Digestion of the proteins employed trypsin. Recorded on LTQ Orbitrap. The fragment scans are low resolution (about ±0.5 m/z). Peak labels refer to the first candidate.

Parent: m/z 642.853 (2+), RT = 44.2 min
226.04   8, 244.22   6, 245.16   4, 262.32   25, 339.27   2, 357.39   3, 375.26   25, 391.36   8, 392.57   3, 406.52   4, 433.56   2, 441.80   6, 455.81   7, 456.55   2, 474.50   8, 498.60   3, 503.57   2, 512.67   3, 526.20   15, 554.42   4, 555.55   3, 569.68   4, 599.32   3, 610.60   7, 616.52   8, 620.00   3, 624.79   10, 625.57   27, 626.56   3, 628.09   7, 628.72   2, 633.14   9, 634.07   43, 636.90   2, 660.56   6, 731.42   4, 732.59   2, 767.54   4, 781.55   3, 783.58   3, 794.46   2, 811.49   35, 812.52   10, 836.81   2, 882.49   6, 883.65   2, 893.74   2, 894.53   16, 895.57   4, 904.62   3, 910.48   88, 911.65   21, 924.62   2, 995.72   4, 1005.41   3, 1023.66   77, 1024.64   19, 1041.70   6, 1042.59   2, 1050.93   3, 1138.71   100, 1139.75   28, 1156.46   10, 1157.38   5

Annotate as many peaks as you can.
262.32 y2, 375.26 y3, 474.50 y4, 660.56 y5, 625.57 b5, 811.49 b6, 910.48 b7, 1023.66 b8, 1138.71 b9, 244.22 y2-H2O, 357.39 y3-H2O, 904.62 y7-H2O, 794.46 b6-NH3, 526.20 b4 or y8²⁺, 634.07 precursor-H2O²⁺, 626.56 b5+i, 812.52 b6+i, 911.65 b7+i, 1024.64 b8+i, 1139.75 b9+i

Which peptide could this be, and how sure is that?
SFKYVWVLDK - 99%

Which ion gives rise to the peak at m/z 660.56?
Peak m/z 660.56 -> y5: the last 5 residues (WVLDK), charge 1+.

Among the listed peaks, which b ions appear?
b5, b6, b7, b8 and b9.

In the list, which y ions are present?
y2, y3, y4 and y5.